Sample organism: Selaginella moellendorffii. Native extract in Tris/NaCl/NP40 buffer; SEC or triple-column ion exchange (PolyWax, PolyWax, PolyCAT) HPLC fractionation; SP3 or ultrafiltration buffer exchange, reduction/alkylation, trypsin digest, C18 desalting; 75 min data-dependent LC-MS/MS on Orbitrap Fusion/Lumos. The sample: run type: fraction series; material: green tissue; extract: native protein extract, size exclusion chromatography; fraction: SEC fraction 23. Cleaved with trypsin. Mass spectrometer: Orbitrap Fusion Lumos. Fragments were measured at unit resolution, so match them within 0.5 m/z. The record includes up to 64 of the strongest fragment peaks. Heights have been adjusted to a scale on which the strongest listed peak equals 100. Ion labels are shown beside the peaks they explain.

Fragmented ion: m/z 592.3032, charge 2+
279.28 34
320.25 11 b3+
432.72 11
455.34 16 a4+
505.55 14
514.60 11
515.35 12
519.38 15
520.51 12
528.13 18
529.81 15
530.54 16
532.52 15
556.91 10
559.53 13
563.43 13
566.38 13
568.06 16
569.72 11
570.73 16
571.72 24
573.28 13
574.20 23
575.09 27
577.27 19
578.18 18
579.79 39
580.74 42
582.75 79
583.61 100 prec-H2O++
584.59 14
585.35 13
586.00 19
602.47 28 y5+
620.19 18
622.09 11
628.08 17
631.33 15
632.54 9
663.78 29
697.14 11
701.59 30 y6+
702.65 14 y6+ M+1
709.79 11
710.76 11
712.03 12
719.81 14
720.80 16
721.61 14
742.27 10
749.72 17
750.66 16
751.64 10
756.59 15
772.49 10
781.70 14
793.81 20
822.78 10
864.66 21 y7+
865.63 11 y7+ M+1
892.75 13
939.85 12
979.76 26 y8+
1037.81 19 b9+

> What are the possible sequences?
FGDYVQEVVK
Reliability: very strong, 99%
Alternatives: none in contention